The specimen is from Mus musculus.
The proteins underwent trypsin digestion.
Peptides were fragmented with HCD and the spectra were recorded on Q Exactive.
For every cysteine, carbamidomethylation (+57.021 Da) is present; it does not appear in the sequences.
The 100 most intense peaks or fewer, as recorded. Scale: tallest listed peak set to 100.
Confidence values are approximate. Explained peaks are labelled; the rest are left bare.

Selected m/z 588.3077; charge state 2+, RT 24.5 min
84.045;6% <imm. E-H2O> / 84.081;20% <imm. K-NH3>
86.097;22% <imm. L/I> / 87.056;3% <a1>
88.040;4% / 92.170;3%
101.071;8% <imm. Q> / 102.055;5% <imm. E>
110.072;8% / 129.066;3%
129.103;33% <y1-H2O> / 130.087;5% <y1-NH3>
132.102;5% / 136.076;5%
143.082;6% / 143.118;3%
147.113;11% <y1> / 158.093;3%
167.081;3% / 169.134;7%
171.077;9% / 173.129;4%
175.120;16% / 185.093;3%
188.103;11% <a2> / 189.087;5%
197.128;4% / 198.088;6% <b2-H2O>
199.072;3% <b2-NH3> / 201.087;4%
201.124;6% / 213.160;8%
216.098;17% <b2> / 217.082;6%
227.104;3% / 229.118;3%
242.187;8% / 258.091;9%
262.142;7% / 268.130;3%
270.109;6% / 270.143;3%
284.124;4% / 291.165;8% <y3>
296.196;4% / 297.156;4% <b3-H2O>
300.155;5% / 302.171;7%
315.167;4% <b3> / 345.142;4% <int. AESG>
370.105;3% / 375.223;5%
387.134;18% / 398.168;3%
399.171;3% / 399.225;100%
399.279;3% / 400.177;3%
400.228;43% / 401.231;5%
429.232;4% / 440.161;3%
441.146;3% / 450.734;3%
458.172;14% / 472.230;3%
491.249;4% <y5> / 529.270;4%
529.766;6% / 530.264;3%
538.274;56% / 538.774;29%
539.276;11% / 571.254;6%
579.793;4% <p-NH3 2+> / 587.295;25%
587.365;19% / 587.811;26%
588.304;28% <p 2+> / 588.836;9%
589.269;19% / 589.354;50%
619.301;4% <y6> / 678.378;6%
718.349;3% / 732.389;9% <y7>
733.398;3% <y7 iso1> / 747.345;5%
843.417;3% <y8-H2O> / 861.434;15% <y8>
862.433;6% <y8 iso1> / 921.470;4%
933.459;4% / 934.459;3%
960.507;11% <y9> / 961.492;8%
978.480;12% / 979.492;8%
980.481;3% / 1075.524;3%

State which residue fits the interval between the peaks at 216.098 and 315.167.
For a gap of 99.069, the match is valine (V), with residue mass 99.068.

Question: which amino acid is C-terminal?
K, that is, lysine.

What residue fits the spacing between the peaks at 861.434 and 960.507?
Spacing 99.073 -> valine (V), residue mass 99.068.

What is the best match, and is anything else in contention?
NTVELQAESGK
Reliability: very likely
Close rivals: nothing close

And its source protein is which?
Protein phosphatase 1G (Ppm1g, Q61074), residues 506 to 516.